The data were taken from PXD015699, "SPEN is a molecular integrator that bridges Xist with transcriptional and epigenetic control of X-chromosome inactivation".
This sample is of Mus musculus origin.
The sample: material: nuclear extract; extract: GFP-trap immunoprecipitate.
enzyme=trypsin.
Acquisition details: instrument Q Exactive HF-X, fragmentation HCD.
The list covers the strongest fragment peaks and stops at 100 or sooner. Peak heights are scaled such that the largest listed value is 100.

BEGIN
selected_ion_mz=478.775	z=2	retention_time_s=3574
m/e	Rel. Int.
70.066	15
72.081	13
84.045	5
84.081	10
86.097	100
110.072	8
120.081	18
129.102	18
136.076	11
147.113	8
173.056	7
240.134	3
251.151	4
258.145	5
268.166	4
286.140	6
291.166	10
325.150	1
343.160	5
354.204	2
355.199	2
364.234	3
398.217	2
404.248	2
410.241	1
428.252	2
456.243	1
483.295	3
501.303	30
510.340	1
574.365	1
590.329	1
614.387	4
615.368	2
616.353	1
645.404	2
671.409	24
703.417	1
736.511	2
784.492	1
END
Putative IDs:
1. DGLGLPIGSK (confidence 0.99)
Elemental formula: C42H73N11O14; Intensity explained: 76%; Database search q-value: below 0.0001; From protein: Transcriptional-regulating factor 1 (Trerf1, Q8BXJ2); Location: 63-72; Taxon: Mus musculus; Observed mass: 955.535 Da
Matched peaks:
ion	m/z
imm. P	70.066
imm. K-NH3	84.081
imm. L/I	86.097
y1-H2O	129.102
y1	147.113
b2	173.056
a3	258.145
internal GLP	268.166
b3	286.140
y3	291.166
b4-H2O	325.150
b4	343.160
internal PIGS	355.199
y4	404.248
a5	428.252
b5	456.243
y5-H2O	483.295
y5	501.303
y6	614.387
y7	671.409
y8	784.492